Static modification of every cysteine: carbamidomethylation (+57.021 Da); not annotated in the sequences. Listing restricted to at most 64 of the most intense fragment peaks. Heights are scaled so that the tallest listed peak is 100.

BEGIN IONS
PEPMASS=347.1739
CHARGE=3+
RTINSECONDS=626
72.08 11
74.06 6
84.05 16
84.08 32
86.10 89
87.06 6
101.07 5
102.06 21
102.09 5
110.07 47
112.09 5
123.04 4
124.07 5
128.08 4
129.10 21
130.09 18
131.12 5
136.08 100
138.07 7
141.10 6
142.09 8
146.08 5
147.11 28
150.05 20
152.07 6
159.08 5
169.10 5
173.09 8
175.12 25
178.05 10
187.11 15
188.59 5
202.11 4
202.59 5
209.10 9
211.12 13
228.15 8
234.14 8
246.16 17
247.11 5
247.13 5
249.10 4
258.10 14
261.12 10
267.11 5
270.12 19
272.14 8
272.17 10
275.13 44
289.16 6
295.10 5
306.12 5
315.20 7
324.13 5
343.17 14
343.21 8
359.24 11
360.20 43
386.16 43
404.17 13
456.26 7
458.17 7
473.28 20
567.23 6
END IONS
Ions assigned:
ion	m/z
immonium E-18	84.05
immonium L/I	86.10
immonium N	87.06
immonium E	102.06
immonium H	110.07
immonium R-17	112.09
immonium Y	136.08
b2^2	138.07
b3^2	202.59
int. AR	228.15
a2	247.13
int. HE-18	249.10
int. HE	267.11
y2-17	272.14
b2	275.13
y2	289.16
y3-17	343.17
y3	360.20
b3-18	386.16
b3	404.17
y4-17	456.26
y4	473.28
b4	567.23
Sequence: HHEYLARN (confident, 99%)
Elemental formula: C45H66N16O13 | Mass error: +0.3 ppm | Share of listed intensity explained: 55% | Bonds covered: 5 of 7 | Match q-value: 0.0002 | Protein: Small ribosomal subunit protein uS5 (rps-2, P51403) | Protein positions: 265-272 | Precursor neutral mass: 1038.500 Da

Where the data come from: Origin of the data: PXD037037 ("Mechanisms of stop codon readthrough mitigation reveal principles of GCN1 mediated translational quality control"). Organisms in this study: Caenorhabditis elegans and Homo sapiens. The proteins had been digested by trypsin. Recorded with HCD fragmentation (instrument: Q Exactive HF).